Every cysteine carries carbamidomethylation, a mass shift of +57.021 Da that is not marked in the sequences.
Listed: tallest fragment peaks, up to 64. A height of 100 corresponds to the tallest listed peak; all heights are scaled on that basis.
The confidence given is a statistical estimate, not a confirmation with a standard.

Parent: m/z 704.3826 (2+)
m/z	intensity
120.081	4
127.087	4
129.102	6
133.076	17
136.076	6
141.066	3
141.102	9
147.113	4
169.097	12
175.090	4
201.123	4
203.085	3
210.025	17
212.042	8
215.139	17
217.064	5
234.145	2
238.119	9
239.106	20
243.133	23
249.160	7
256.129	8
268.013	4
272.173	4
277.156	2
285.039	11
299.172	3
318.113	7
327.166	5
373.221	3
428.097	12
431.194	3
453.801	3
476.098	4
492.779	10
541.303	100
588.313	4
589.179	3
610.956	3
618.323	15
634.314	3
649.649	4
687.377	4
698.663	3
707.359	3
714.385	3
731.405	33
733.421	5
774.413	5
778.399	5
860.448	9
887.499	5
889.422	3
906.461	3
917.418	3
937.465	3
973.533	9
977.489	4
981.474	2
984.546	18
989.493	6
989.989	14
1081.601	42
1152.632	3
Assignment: SPAAPPPLPTTSSGK, probability 90%
Monoisotopic mass: 1406.7405 Da
Taxon: Homo sapiens
Observed mass: 1406.751 Da
Peak identities:
mz,ion
147.11,y1 +K
887.50,y9
984.55,y10 +P
492.78,y10²⁺
1081.60,y11 +P
541.30,y11²⁺
1152.63,y12 +A
256.13,b3 +SPA
327.17,b4 +A
618.32,b7 +PPP
731.41,b8 +L
129.10,y1-H2O
238.12,b3-H2O
299.17,a4
141.10,int PA-CO
169.10,int PA

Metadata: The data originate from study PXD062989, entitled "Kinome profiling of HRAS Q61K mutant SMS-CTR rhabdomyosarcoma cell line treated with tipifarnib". The biological source of the sample is Homo sapiens. Recorded for this sample: strain: SMS-CTR; material: rhabdomyosarcoma cell line; genotype: HRAS Q61K mutant; extract: multiplexed kinase inhibitor bead enrichment. The enzyme used for digestion was trypsin. Instrument used: Q Exactive HF. Fragmentation used: HCD.